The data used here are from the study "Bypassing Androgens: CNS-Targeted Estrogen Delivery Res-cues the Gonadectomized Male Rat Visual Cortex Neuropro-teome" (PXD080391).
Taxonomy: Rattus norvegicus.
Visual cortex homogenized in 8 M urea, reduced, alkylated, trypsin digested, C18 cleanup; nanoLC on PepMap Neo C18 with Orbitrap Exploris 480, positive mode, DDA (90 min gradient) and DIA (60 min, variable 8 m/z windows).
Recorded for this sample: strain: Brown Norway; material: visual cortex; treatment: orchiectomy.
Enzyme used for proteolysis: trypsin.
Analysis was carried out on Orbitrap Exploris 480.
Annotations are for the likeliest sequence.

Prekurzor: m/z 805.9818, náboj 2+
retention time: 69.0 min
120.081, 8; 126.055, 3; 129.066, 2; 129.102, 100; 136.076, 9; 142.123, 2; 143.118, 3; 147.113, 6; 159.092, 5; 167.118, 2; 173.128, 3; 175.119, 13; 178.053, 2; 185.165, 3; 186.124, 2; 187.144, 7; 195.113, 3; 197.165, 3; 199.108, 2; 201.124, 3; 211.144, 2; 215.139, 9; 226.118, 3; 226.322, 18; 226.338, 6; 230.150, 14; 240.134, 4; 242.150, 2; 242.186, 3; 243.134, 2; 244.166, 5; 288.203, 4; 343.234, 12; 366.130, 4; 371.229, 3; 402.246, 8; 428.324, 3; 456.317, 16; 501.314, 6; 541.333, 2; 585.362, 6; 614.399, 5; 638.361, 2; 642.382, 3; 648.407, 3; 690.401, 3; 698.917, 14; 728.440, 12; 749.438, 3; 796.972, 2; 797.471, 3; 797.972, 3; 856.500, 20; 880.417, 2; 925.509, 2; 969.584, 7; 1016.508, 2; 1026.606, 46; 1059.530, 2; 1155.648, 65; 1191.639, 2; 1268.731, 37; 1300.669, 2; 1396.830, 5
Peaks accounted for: y1 +R at 175.119 | y2 +L at 288.203 | y3 +N at 402.246 | y4 +V at 501.314 | y5 +L at 614.399 | y6 +N at 728.440 | y7 +Q at 856.500 | y8 +L at 969.584 | y9 +G at 1026.606 | y10 +E at 1155.648 | y11 +I at 1268.731 | y12 +K at 1396.830 | y12++ at 698.917 | y13++ +T at 749.438 | b2 +LT at 215.139 | b3 +K at 343.234 | b4 +I at 456.317 | b5 +E at 585.362 | b6 +G at 642.382 | y12-NH3++ at 690.401 | a2 at 187.144 | a4 at 428.324 | parent-H2O++ at 796.972 | parent-NH3++ at 797.471 | internal TK at 230.150 | internal LQ at 242.150 | internal KI at 242.186 | internal IE at 243.134 | internal KIE at 371.229 | parent-NH3++ iso1 at 797.972
Best candidate: LTKIEGLQNLVNLR
How sure: very high
Competing matches: none